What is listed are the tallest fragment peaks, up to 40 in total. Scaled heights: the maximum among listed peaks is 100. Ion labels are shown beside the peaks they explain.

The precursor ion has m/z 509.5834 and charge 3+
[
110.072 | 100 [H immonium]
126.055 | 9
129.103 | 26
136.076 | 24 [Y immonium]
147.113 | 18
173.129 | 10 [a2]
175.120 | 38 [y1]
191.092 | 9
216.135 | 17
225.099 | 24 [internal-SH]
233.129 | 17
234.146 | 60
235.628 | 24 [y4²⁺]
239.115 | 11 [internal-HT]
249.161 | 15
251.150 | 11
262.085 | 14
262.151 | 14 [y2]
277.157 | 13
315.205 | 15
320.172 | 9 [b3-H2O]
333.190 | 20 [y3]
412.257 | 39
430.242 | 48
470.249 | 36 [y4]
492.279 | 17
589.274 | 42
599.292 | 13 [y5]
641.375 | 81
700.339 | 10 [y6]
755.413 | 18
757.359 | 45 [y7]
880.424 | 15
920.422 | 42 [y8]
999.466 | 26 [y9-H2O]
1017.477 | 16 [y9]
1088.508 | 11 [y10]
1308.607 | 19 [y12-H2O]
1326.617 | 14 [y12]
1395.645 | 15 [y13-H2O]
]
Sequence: ISHTAPYGTEHASR
Assignment confidence: almost certain, 99%
Formula: C65H99N21O22; Theoretical neutral mass: 1525.7274 Da; Backbone bonds with an ion: 11 of 13; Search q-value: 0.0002; Taxon: Streptomyces rimosus; Precursor neutral mass: 1525.728 Da

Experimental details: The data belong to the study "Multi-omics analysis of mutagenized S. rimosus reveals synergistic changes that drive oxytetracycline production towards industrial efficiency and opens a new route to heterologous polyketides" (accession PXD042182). Sample species: Streptomyces rimosus subsp. rimosus. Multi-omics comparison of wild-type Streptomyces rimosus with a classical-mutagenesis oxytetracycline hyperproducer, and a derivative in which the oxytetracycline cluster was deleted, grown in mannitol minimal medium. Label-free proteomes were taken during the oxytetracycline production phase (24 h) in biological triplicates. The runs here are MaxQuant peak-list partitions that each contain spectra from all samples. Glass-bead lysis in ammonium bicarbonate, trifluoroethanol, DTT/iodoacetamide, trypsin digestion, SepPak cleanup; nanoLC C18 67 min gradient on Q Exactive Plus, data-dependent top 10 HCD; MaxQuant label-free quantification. Conditions of this sample: material: cells. Digestion was done with trypsin. Multiply charged fragments may be listed at their singly charged m/z, since the data were charge-deconvoluted.